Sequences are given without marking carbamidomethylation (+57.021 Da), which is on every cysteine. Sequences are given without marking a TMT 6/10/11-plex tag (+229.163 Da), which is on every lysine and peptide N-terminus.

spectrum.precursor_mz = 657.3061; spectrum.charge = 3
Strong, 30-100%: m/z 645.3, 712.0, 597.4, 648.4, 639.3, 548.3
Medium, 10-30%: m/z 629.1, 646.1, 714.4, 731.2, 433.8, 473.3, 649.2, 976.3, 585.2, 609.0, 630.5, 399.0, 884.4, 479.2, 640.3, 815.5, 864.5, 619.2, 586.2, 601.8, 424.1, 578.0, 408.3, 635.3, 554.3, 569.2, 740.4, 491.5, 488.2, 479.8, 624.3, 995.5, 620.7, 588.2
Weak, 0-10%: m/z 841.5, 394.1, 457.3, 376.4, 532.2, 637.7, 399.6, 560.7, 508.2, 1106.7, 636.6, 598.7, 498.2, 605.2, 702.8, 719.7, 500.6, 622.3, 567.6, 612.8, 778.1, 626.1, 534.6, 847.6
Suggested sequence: NIQETCMSQTGW(+15.99)NR
Estimated confidence: probable
Modified residues: oxidation on W12
Mass error: -1.0 ppm
Fragment assignments: b10(2+) = 712.0, b8(2+) = 597.4, y4 = 548.3, y10(2+) = 629.1, b4 = 714.4, y3-18 = 473.3, b5 = 815.5, b11(2+) = 740.4, y8 = 995.5, b12(2+) = 841.5, b2 = 457.3, y8(2+) = 498.2

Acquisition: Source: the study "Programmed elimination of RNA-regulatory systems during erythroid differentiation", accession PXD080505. Organisms in this study: Homo sapiens and Mus musculus. Experimental condition: material: sorted blood reticulocytes; method: TMT multiplexed, SPS-MS3 with FAIMS; fraction: BPRP fraction 02. The protein sample was treated with trypsin for digestion. Ions fragmented via CID. Fragment m/z values are accurate only to about 0.5.